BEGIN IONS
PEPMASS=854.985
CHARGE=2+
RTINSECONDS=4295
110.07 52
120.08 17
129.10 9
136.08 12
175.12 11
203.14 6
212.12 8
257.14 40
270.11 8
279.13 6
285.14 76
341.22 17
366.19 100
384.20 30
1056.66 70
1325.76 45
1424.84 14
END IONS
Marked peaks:
* 175.12 = y1 +R
* 1056.66 = y9
* 1325.76 = y12 +PGD
* 1424.84 = y13 +V
* 285.14 = b2 +HF
* 384.20 = b3 +V
* 366.19 = b3-H2O
* 257.14 = a2
* 270.11 = int(PGD)
* 110.07 = immonium H
* 120.08 = immonium F
Candidates, best first:
1) HFVPGDPFLLQALVR: fairly confident, 90%
Elemental formula: C82H125N21O19
Calculated mass: 1707.9461 Da
Matched intensity: 89%
Cleavages seen: 4 of 14
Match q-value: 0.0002
Taxon: Equus caballus
Stretches of unproven order: H1-F2, P4-D6, P7-V14

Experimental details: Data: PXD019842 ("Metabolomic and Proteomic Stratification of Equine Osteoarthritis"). Sampled organism(s): Equus caballus. Sample details: material: synovial fluid; extract: ProteoMiner depleted. Protease for the digest: trypsin. The peptides were measured on Q Exactive.